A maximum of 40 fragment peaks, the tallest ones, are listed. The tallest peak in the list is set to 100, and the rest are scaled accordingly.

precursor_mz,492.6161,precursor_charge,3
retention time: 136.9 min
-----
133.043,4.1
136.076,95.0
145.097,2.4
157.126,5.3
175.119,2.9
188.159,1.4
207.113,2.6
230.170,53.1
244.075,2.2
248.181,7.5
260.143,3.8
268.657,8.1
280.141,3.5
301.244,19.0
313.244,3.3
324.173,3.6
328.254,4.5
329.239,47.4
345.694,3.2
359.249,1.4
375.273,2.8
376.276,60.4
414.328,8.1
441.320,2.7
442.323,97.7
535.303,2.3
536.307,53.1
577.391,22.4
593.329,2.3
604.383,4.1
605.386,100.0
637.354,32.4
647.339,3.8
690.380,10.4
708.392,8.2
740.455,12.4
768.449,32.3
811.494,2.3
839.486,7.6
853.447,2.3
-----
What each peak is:
376.276 y1
536.307 y2
268.657 y2^2
637.354 y3
708.392 y4
329.239 b1
442.323 b2
605.386 b3
768.449 b4
839.486 b5
359.249 y1-17
260.143 y2-17^2
690.380 y4-18
345.694 y4-18^2
853.447 y5-18
301.244 a1
414.328 a2
577.391 a3
740.455 a4
811.494 a5
133.043 immonium C(cam)
136.076 immonium Y
230.170 whole tag
Ranking:
1) (+229.16)-VLYYATC(+57.02)K(+229.16) - 0.99
PTMs: a TMT 6/10/11-plex tag on the N-terminus, carbamidomethylation on C7 and a TMT 6/10/11-plex tag on K8
Formula: C63[13C]8H112N12[15N]2O17S
Monoisotopic mass: 1474.8260 Da
Share of listed intensity explained: 92%
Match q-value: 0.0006
Protein match: Laminin subunit beta-3 (LAMB3, Q13751)
Location: 1165-1172
Neutral mass: 1474.826 Da
Stretches of unproven order: none

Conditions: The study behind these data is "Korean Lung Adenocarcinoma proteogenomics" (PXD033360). The biological material was derived from Homo sapiens. Proteogenomic study of lung adenocarcinoma in never-smokers lacking EGFR and ALK alterations, integrating genome, transcriptome and TMT-based proteome and phosphoproteome of tumors and adjacent normal tissue. Tumors were classified into proliferation, immune, angiogenesis and metabolism subgroups with distinct outcomes. Each run is one high-pH fraction of a TMT 10-plex set mixing several patients' samples. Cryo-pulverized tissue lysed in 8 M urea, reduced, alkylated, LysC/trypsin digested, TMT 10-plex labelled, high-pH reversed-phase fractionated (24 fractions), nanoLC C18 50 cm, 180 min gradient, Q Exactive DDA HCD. Sample conditions: material: lung tissue; clinical group: never-smoker lung adenocarcinoma without EGFR or ALK alteration; extract: tryptic peptides, high-pH reversed-phase fraction, global proteome; fraction: 3. Enzymatic digestion was performed using trypsin. Instrument: Q Exactive; fragmentation: HCD.